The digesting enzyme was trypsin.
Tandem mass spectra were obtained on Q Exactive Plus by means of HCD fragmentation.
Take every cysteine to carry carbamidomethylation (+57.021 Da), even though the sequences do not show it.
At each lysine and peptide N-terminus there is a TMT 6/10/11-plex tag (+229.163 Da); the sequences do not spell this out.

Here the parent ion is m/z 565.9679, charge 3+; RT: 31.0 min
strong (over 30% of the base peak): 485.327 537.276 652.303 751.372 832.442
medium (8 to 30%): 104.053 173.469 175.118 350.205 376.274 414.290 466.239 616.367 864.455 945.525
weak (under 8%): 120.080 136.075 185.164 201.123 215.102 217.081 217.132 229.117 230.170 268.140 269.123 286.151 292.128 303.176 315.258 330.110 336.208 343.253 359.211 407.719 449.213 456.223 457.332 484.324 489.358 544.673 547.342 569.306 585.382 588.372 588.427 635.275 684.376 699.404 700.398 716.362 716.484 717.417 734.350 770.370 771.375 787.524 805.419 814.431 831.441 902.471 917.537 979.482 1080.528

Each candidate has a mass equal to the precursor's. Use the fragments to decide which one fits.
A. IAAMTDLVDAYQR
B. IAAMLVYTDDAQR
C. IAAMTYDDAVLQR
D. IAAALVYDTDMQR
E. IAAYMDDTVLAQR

Best fit: A

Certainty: near certain, 99%
Fragment assignments: {"175.118": "y1", "303.176": "y2", "466.239": "y3", "537.276": "y4", "652.303": "y5", "751.372": "y6", "864.455": "y7", "979.482": "y8", "1080.528": "y9", "343.253": "b1", "414.290": "b2", "485.327": "b3", "616.367": "b4", "717.417": "b5", "832.442": "b6", "945.525": "b7", "286.151": "y2-NH3", "449.213": "y3-NH3", "635.275": "y5-NH3", "734.350": "y6-NH3", "699.404": "b5-H2O", "814.431": "b6-H2O", "315.258": "a1", "457.332": "a3", "588.372": "a4", "201.123": "int DL-CO", "215.102": "int VD", "217.081": "int TD", "229.117": "int DL", "292.128": "int YQ", "104.053": "Imm-M", "136.075": "Imm-Y", "230.170": "tag ion"}